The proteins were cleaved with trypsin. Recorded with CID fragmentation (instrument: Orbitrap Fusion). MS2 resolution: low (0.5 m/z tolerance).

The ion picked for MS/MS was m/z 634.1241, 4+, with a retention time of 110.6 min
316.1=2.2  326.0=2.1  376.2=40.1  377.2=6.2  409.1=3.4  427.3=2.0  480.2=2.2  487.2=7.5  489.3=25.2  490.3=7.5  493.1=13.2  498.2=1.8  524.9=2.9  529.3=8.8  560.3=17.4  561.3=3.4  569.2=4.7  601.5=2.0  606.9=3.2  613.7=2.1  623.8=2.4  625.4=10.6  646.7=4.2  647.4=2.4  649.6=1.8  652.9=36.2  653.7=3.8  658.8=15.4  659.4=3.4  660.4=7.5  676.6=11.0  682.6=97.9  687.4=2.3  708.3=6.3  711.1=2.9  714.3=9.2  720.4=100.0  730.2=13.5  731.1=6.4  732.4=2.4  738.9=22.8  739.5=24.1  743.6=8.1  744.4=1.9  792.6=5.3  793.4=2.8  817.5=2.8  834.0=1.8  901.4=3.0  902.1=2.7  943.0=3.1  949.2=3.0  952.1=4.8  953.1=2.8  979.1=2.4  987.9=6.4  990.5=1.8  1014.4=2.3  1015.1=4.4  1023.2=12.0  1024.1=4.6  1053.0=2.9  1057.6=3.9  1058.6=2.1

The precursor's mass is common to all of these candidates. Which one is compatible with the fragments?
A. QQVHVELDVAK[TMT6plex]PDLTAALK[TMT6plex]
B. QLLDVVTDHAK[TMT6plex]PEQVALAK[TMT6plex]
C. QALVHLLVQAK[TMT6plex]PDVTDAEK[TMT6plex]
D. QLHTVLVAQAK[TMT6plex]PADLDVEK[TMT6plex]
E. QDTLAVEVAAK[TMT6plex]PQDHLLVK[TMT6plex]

A

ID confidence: 99%
Annotated peaks: y1 +K[TMT6plex] (376.2) | y2 +L (489.3) | y5 +TAA (732.4) | y8 +PDL (1057.6) | y10²⁺ +AK[TMT6plex] (743.6) | b11²⁺ (738.9) | b15²⁺ (952.1) | b16³⁺ +A (658.8) | b17²⁺ +A (1023.2) | b17³⁺ (682.6) | b18³⁺ +L (720.4) | b16-H2O³⁺ (652.9) | b4 or b11³⁺ (493.1) | y8²⁺ or y11³⁺ (529.3) | y3 or b10²⁺ (560.3) | y5-H2O or b18-H2O³⁺ (714.3) | b11-H2O²⁺ or b11-NH3²⁺ (730.2) | y1 iso1 (377.2) | y2 iso1 (490.3) | y8 iso1 (1058.6)